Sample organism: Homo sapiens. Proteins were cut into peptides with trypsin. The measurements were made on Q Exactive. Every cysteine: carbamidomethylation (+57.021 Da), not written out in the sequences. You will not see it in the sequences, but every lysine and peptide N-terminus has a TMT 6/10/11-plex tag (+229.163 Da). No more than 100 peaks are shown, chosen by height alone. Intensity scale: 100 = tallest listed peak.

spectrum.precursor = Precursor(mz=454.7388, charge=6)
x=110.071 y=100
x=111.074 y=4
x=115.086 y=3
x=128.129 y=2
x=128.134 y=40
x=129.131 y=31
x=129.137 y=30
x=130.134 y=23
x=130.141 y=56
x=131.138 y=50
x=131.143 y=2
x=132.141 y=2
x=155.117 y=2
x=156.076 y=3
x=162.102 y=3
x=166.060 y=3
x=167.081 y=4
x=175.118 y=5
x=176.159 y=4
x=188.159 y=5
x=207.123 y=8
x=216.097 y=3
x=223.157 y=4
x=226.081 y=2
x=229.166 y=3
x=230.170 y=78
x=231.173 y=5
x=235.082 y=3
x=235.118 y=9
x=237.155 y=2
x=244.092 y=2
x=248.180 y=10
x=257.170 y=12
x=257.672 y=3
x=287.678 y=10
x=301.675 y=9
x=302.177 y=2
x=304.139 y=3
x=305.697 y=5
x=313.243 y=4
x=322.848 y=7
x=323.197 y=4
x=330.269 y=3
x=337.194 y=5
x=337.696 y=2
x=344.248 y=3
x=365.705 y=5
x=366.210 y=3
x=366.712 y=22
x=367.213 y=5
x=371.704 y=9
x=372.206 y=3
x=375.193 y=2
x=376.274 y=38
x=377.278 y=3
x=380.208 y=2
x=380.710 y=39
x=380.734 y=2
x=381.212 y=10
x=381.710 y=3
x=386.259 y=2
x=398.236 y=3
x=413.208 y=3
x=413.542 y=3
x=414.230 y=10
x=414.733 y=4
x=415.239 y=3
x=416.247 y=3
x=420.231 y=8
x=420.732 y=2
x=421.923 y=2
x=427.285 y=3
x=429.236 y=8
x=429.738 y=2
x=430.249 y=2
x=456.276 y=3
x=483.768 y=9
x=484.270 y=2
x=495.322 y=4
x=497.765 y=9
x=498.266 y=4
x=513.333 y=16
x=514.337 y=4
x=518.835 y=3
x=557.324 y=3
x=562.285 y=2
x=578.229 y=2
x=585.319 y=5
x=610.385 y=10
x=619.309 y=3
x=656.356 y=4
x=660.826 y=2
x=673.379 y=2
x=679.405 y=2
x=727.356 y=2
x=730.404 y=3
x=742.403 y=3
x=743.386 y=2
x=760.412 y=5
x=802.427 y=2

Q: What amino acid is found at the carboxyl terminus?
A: K = lysine.

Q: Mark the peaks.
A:
imm. H	110.07
imm. H 13C	111.07
reporter	128.13
reporter	128.13
reporter	129.13
reporter	129.14
reporter	130.13
reporter	130.14
reporter	131.14
reporter	131.14
reporter 13C	132.14
int PH-CO	207.12
int NT	216.10
int EN-H2O	226.08
tag ion	230.17
tag ion 13C	231.17
int PH	235.12
b2++	237.16
int EN	244.09
y2++	257.17
y2++ 13C	257.67
b3++	301.68
b3++ 13C	302.18
y3++	305.70
b4++	337.19
b4++ 13C	337.70
b5-H2O++	371.70
b5-H2O++ 13C	372.21
b8+++	375.19
y1	376.27
y1 13C	377.28
b5++	380.71
b5++ 13C	381.21
b5++ 13C2	381.71
b9+++	413.21
b9+++ 13C	413.54
b6-H2O++	420.23
b6-H2O++ 13C	420.73
b6++	429.24
b6++ 13C	429.74
y2-H2O	495.32
b7++	497.77
b7++ 13C	498.27
y2	513.33
y2 13C	514.34
y5-H3PO4++	518.84
b8++	562.29
b3-NH3	585.32
y3	610.39
b9++	619.31
b4-NH3	656.36
b10-H2O++	660.83
b4	673.38
y4-H3PO4	679.41
b5-H2O	742.40
b5-NH3	743.39
b5	760.41

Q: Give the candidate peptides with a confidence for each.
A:
1. RSEASPHENTNHKS[Phospho]PHK, 0.90
2. RSEASPHENT[Phospho]NHKSPHK, 0.05